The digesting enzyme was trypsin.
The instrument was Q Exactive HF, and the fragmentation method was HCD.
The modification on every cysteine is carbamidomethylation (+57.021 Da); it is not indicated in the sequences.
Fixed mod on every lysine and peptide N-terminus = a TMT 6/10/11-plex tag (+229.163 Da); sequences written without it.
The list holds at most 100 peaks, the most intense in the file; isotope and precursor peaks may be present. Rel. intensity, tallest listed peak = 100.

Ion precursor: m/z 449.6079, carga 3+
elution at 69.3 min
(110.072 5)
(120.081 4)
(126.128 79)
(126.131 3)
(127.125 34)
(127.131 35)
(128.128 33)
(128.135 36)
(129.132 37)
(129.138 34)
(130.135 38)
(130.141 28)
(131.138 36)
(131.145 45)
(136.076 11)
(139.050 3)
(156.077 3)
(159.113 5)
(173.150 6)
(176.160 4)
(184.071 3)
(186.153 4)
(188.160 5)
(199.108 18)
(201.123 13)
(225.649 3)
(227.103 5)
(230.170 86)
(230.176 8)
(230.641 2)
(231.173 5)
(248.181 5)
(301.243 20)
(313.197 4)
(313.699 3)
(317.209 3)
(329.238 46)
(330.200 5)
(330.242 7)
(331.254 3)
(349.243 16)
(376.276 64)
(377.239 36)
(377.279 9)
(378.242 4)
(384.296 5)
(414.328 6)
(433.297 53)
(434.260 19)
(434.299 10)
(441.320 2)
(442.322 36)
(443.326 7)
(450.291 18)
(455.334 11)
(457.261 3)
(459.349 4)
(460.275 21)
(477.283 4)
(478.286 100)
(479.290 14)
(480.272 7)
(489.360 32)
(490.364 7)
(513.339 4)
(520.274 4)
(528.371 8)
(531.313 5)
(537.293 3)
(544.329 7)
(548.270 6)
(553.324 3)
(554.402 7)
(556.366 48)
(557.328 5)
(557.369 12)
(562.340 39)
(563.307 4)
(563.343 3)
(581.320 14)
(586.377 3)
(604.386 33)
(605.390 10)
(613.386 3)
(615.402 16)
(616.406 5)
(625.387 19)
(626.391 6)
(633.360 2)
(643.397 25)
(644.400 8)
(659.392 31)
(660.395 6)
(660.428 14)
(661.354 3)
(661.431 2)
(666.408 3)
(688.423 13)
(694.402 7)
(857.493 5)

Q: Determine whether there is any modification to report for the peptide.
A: No, there is none to report.

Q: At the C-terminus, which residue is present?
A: K, lysine.

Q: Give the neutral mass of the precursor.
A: 1345.802 Da = 3 × (m/z − 1.00728).

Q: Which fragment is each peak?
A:
376.28 y1
433.30 y2
562.34 y3
659.39 y4
330.20 y4++
377.24 b1
478.29 b2
688.42 b4
544.33 y3-H2O
477.28 y7-NH3++
460.28 b2-H2O
557.33 b3-H2O
349.24 a1
660.43 a4
120.08 immonium F
230.17 whole tag
126.13 reporter ion
126.13 reporter ion
127.13 reporter ion
127.13 reporter ion
128.13 reporter ion
128.14 reporter ion
129.13 reporter ion
129.14 reporter ion
130.14 reporter ion
130.14 reporter ion
131.14 reporter ion
131.15 reporter ion
231.17 whole tag M+1
377.28 y1 M+1
378.24 b1 M+1
434.30 y2 M+1
479.29 b2 M+1
563.34 y3 M+1
660.40 y4 M+1
661.43 a4 M+1

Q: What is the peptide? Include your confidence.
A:
1. FTPLPEGK (prob. 99%)
Looks chimeric with: VINSVDIK (3+), giving b2 442.32, y2 489.36, b3 556.37, y3 604.39, b4 643.40, b6 857.49